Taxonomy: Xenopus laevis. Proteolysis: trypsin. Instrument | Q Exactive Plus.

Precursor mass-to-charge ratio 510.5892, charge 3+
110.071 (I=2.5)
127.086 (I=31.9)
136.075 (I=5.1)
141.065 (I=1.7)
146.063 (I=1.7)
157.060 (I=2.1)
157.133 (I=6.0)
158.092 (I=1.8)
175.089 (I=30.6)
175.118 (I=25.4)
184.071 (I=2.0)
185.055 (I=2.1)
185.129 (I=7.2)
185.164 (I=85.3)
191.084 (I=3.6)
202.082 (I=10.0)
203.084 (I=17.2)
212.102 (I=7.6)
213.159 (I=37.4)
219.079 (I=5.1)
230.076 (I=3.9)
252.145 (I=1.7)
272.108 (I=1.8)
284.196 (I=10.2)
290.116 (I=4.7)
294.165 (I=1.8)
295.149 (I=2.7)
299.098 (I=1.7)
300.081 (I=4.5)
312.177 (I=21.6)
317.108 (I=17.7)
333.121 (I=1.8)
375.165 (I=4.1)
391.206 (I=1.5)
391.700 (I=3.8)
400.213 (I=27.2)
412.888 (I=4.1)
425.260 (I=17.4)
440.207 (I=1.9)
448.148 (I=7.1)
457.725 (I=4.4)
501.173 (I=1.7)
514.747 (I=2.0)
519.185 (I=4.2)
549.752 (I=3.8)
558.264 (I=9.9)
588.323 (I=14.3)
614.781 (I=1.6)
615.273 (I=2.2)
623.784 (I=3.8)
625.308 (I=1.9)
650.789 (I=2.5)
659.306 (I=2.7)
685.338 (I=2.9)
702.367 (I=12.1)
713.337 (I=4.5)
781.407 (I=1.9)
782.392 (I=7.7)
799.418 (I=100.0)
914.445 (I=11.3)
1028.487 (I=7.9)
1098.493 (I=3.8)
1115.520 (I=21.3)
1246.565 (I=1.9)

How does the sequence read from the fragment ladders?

Precursor m/z 510.5892, charge 3+, neutral mass 1528.746 Da.

The y ions, taken from the C-terminus, build up from water plus a proton (19.018):
y1 175.118: +156.100 = R
y2 312.177: +137.059 = H
y3 425.260: +113.083 = L/I
y4 588.323: +163.063 = Y
y5 702.367: +114.044 = N
y6 799.418: +97.051 = P
y7 914.445: +115.027 = D
y8 1028.487: +114.042 = N
y9 1115.520: +87.033 = S
y10 1246.565: +131.045 = M
From: last y ion; to: whole peptide (MH+); difference: 283.19 = an unresolved gap

b ladder, read from the N-terminal end, beginning with a proton (1.007):
b2 213.159: +212.152 = a mass that would fit L/I + V
b3 284.196: +71.037 = A

So far the sequence reads <212.152>AMSNDPNYLHR, with masses in place of the unread parts. Any L could be I.

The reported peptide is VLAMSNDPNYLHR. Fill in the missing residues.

212.152: VL, 212.152 by calculation
Total: 1528.746 Da calculated, 1528.746 Da from the precursor.

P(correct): 0.99
Peak assignments:
  175.12 y1
  312.18 y2
  425.26 y3
  588.32 y4
  702.37 y5
  799.42 y6
  400.21 y6 2+
  914.45 y7
  457.73 y7 2+
  1028.49 y8
  514.75 y8 2+
  1115.52 y9
  558.26 y9 2+
  1246.57 y10
  623.78 y10 2+
  659.31 y11 2+
  213.16 b2
  284.20 b3
  158.09 y1-NH3
  294.17 y2-H2O
  295.15 y2-NH3
  685.34 y5-NH3
  782.39 y6-NH3
  391.70 y6-NH3 2+
  1098.49 y9-NH3
  549.75 y9-NH3 2+
  614.78 y10-H2O 2+
  615.27 y10-NH3 2+
  650.79 y11-NH3 2+
  185.16 a2
  157.13 int(LA-CO)
  175.09 int(AM-CO)
  184.07 int(SN-H2O)
  185.13 int(LA)
  191.08 int(MS-CO)
  202.08 int(SN)
  203.08 int(AM)
  212.10 int(PN)
  219.08 int(MS)
  230.08 int(ND)
  272.11 int(AMS-H2O)
  290.12 int(AMS)
  299.10 int(SND-H2O)
  317.11 int(SND)
  333.12 int(MSN)
  375.17 int(PNY)
  448.15 int(MSND)
  625.31 int(PNYLH)
  110.07 imm. H
  136.08 imm. Y